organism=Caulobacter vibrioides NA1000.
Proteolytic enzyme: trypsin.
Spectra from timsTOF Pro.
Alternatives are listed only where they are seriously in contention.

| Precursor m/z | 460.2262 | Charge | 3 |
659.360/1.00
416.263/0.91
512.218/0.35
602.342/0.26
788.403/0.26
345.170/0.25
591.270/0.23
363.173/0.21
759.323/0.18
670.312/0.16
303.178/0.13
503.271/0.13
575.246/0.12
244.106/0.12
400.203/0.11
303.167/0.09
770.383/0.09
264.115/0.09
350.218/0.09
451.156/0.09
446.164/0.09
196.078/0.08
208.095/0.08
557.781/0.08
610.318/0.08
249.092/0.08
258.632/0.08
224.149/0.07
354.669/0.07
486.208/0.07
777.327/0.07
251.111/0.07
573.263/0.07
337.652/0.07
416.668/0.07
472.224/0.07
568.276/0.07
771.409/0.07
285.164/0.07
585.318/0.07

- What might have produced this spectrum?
  QHPPMEGWIQR (99%)

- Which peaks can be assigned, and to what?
  303.178 is y2 | 416.263 is y3 | 602.342 is y4 | 659.360 is y5 | 788.403 is y6 | 363.173 is b3 | 591.270 is b5 | 777.327 is b7 | 285.164 is y2-18 | 585.318 is y4-17 | 770.383 is y6-18 | 345.170 is b3-18 | 573.263 is b5-18 | 759.323 is b7-18 | 244.106 is int. GW | 512.218 is int. PPMEG

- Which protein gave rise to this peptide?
  M28-family zinc peptidase (CCNA_03205, A0A0H3CE84), residues 238 to 248.

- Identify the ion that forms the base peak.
  m/z 659.360 is assigned as y5, that is, the last 5 residues (GWIQR), charge 1+.

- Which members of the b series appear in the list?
  b3, b5 and b7.